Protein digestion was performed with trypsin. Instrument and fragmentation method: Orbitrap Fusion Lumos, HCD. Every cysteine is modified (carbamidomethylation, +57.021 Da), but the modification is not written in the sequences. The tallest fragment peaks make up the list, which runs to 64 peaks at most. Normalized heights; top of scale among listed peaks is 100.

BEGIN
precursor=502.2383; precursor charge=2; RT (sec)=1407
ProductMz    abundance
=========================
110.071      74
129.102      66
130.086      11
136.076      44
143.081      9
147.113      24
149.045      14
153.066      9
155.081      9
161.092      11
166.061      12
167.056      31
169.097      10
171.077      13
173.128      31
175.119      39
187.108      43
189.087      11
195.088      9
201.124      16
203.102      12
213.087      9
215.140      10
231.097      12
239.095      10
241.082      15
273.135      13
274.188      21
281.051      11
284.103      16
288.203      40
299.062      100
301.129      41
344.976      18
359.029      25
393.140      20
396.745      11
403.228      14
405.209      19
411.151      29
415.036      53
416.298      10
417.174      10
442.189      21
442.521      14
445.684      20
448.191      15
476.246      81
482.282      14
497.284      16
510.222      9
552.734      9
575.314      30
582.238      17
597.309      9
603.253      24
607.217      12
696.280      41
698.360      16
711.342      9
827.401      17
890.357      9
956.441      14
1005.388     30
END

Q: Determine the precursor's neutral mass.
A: Neutral mass: 1002.462 Da; formula: (m/z − 1.00728) × 2.

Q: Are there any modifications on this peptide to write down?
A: Yes, as follows: cyclisation to pyroglutamate on the N-terminus.

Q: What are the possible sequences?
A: [-17.0265]-QESTVATER, 99%

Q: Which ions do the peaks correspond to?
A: 175.12: y1, 213.09: a2, 241.08: b2, 405.21: y3, 411.15: b4-H2O, 476.25: y4, 510.22: b5-H2O, 575.31: y5, 582.24: b6-NH3
Probable co-eluting peptide: MSTETEETDGHLR [z=3] - 288.20: y2, 482.28: y4, 597.31: y5, 698.36: y6, 827.40: y7, 956.44: y8